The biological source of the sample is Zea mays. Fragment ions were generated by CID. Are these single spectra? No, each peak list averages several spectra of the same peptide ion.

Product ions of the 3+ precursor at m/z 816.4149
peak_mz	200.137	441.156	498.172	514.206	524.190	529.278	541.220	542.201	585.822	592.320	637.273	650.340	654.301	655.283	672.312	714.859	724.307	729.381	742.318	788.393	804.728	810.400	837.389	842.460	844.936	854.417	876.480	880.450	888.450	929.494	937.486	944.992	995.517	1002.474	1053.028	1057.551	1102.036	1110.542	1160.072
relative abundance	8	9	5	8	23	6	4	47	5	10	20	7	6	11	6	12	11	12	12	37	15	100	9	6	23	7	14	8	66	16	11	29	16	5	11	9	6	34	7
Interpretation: QVDDTLSLFEELQSLHSSVATK (firm, 99%)
Mods: none
Molecular formula: C106H171N27O39
Share of listed intensity explained: 81%
Backbone bonds with an ion: 16 of 21
Assigned peaks: a2+ at 200.137, b4-NH3+ at 441.156, y10++ at 529.278, b5-H2O+ at 541.220, b5-NH3+ at 542.201, y11++ at 585.822, y6+ at 592.320, y12++ at 650.340, b6-H2O+ at 654.301, b6-NH3+ at 655.283, b6+ at 672.312, y13++ at 714.859, y7+ at 729.381, b7-NH3+ at 742.318, y14++ at 788.393, precursor-H2O+++ at 810.400, y8+ at 842.460, y15++ at 844.936, b8-H2O+ at 854.417, y16++ at 888.450, y9+ at 929.494, y17++ at 944.992, y18++ at 995.517, b9-NH3+ at 1002.474, y19++ at 1053.028, y10+ at 1057.551, y20-NH3++ at 1102.036, y20++ at 1110.542, y21++ at 1160.072